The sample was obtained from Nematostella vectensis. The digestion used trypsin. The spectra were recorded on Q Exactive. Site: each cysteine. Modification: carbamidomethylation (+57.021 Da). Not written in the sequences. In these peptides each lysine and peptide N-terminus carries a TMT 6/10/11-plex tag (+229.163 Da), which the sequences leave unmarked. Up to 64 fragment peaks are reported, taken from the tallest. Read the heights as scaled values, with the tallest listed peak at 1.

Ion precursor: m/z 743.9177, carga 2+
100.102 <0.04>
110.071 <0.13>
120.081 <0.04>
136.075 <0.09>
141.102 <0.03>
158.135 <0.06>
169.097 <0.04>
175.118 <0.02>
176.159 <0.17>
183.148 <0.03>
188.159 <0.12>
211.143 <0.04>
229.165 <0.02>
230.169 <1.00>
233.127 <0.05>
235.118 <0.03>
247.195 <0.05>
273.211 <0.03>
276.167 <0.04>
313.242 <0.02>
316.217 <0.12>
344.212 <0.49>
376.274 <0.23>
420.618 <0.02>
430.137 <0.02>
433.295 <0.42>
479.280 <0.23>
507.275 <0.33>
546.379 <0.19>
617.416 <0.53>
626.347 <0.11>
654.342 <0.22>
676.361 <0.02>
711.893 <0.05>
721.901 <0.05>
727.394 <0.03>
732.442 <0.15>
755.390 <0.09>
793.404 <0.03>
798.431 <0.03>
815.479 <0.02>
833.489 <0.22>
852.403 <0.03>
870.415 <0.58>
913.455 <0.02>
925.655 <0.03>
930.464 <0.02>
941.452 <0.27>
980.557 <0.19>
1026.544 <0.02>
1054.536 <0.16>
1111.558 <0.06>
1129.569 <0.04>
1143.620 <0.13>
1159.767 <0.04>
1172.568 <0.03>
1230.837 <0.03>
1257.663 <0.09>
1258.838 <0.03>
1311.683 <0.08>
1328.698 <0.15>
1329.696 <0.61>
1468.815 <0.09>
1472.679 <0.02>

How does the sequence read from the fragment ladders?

The 2+ precursor ion, m/z 743.9177, has neutral mass 1485.821 Da.

y-ion ladder, read starting at the C-terminus, from H2O plus a proton (19.018):
y1 376.274: +357.256 = K(+229.16)
y2 433.295: +57.021 = G
y3 546.379: +113.084 = L/I
y4 617.416: +71.037 = A
y5 732.442: +115.026 = D
y6 833.489: +101.047 = T
y7 980.557: +147.068 = F
y8 1143.620: +163.063 = Y
How far from the last y ion to MH+? 343.21 = N with the terminal +229.16

b-ion series, N-terminus onward, starting at 1.007 (a proton):
b1 344.212: +343.205 = N with the terminal +229.16
b2 507.275: +163.063 = Y
b3 654.342: +147.067 = F
b4 755.390: +101.048 = T
b5 870.415: +115.025 = D
b6 941.452: +71.037 = A
b7 1054.536: +113.084 = L/I
b8 1111.558: +57.022 = G
Last b -> MH+ - H2O (whole peptide): 357.26 = K(+229.16)

The peptide matched here is NYFTDALGK; its mass is calculated as 1485.823 Da. These steps cannot tell L from I.

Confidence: 0.99
Marked peaks:
376.27	y1
433.30	y2
546.38	y3
617.42	y4
732.44	y5
833.49	y6
980.56	y7
1143.62	y8
344.21	b1
507.28	b2
654.34	b3
755.39	b4
870.42	b5
941.45	b6
1054.54	b7
1111.56	b8
815.48	y6-H2O
852.40	b5-H2O
316.22	a1
479.28	a2
626.35	a3
727.39	a4
913.46	a6
1026.54	a7
120.08	immonium F
136.08	immonium Y
230.17	whole tag